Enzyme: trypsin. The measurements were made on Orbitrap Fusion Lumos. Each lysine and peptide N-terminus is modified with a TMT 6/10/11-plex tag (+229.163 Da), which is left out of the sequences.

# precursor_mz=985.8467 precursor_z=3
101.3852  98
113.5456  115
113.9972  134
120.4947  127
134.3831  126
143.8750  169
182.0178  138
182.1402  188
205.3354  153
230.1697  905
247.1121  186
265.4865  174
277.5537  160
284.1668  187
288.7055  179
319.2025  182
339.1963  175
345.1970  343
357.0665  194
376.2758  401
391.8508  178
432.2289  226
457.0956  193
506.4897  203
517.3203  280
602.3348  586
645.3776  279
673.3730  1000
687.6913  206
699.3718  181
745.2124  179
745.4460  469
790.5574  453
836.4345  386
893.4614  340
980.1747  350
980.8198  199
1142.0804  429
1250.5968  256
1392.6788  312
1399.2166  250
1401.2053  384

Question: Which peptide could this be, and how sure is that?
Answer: DSLGAYGNQDTDEQSQNLGKK
ID confidence: 99%

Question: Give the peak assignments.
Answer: 230.1697 whole tag; 345.1970 b_1+; 376.2758 y_1+; 432.2289 b_2+; 517.3203 a_3+; 602.3348 b_4+; 645.3776 a_5+; 673.3730 b_5+; 745.4460 y_9++; 790.5574 y_3+; 836.4345 b_6+; 893.4614 b_7+; 980.1747 precursor-NH3+++; 1142.0804 y_16++; 1250.5968 b_10+

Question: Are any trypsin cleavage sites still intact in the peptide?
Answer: Cleavage did not occur after K20; the total is 1.

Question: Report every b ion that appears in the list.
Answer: b1, b2, b4, b5, b6, b7 and b10.

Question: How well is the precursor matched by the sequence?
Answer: The m/z should be 985.8469 in theory, so the error is -0.2 ppm.